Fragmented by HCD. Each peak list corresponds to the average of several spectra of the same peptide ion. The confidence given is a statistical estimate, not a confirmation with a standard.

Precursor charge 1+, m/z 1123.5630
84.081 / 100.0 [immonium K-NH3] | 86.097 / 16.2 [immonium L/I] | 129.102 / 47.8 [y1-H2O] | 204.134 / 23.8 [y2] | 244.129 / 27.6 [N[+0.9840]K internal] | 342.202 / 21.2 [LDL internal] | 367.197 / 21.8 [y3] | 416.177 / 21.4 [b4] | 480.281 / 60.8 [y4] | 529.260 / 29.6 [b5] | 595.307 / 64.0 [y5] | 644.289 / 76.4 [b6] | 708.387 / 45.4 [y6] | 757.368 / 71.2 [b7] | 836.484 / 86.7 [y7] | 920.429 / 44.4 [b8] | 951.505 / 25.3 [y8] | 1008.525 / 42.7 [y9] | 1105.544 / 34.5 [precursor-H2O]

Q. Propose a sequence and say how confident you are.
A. DGN[+0.9840]KLDLYGK [almost certain]

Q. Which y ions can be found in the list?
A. y2, y3, y4, y5, y6, y7, y8 and y9.

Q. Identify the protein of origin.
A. Protein YddL (yddL, P77519), residues 28 to 37; number of other genes with the same peptide: 3.

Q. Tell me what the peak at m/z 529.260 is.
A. The ion at m/z 529.260 is b5, corresponding to the first 5 residues (DGNKL), charge 1+.